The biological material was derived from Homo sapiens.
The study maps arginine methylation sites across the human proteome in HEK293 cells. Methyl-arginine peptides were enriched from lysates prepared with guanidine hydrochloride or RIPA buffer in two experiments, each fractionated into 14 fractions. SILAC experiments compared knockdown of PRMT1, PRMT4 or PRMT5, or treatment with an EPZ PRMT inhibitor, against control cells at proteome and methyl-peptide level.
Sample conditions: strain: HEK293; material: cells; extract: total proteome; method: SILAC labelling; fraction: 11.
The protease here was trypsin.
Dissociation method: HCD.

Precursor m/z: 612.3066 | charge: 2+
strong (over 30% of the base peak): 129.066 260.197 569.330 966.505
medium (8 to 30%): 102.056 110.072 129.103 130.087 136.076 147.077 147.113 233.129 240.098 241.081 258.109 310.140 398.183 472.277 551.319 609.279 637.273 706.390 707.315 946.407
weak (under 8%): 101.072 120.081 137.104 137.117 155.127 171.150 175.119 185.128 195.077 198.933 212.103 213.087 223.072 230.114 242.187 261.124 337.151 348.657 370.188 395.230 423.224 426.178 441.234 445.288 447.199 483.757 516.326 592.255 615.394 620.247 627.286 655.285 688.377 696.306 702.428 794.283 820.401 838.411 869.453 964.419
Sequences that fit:
#1 EQPYHPPDIK, secure
Mods: none
Chemical formula: C56H82N14O17
Monoisotopic mass: 1222.5982 Da
Mass error: +0.3 ppm
Peak labels: [(147.113, "y1 +K"), (260.197, "y2 +I"), (472.277, "y4 +PD"), (569.330, "y5 +P"), (706.390, "y6 +H"), (869.453, "y7 +Y"), (966.505, "y8 +P"), (483.757, "y8++"), (258.109, "b2 +EQ"), (655.285, "b5 +PYH"), (964.419, "b8 +PPD"), (129.103, "y1-H2O"), (130.087, "y1-NH3"), (242.187, "y2-H2O"), (551.319, "y5-H2O"), (688.377, "y6-H2O"), (240.098, "b2-H2O"), (241.081, "b2-NH3"), (337.151, "b3-H2O"), (637.273, "b5-H2O"), (946.407, "b8-H2O"), (102.056, "a1"), (230.114, "a2"), (627.286, "a5"), (213.087, "int PD"), (233.129, "int PY-CO"), (261.124, "int PY"), (310.140, "int PPD"), (398.183, "int PYH"), (423.224, "int PPDI"), (447.199, "int HPPD"), (707.315, "int PYHPPD"), (101.072, "Q immonium"), (110.072, "H immonium"), (136.076, "Y immonium")]